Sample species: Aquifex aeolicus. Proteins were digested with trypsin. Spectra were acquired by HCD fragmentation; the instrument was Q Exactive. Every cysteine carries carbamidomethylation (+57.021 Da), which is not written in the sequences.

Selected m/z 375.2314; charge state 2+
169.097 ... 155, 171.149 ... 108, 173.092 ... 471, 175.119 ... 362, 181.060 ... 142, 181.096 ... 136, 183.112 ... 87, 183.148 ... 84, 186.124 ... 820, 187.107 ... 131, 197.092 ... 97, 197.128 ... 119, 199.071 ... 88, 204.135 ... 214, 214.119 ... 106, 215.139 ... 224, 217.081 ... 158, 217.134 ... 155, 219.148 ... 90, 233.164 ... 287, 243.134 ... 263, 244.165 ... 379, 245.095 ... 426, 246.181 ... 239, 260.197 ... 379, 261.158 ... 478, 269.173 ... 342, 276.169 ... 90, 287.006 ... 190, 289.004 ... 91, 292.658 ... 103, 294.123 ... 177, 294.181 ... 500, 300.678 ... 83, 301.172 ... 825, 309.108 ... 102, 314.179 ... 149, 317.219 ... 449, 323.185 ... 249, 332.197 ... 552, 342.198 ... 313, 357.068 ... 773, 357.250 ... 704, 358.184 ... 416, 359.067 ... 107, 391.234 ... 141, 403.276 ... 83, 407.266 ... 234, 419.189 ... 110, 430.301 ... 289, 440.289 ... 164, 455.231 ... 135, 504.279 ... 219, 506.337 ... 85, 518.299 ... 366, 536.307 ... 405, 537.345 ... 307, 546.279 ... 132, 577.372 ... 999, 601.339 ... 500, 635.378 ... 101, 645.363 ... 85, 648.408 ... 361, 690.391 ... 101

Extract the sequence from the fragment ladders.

The precursor appears at m/z 375.2314 with charge 2+; its neutral mass is 748.448 Da.

y ladder (C-terminus first), start = water + proton (19.018):
y2 246.181: +227.163 = perhaps K + V (order unknown)
y3 317.219: +71.038 = A
y4 430.301: +113.082 = L/I
y5 577.372: +147.071 = F
y6 648.408: +71.036 = A
The last y ion falls 101.05 short of MH+, which corresponds to T

b fragments, read from the N-terminus, starting with one proton (1.007):
b2 173.092: +172.085 = perhaps A + T (order unknown)
b ion 504.279: +331.187 = a gap, not read here
Difference between MH+ less water and the last b ion: 227.17 = perhaps K + V (order unknown)

So far the sequence reads TAFLA{227.163}, with masses in place of the unread parts. Any L could be I.

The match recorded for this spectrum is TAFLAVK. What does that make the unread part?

- VK: calculated 227.163, observed 227.163
Peptide mass: 748.448 Da (calculated).

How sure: secure, 99%
Ion assignments: 173.092 -> b2, 246.181 -> y2, 317.219 -> y3, 430.301 -> y4, 504.279 -> b5, 577.372 -> y5, 648.408 -> y6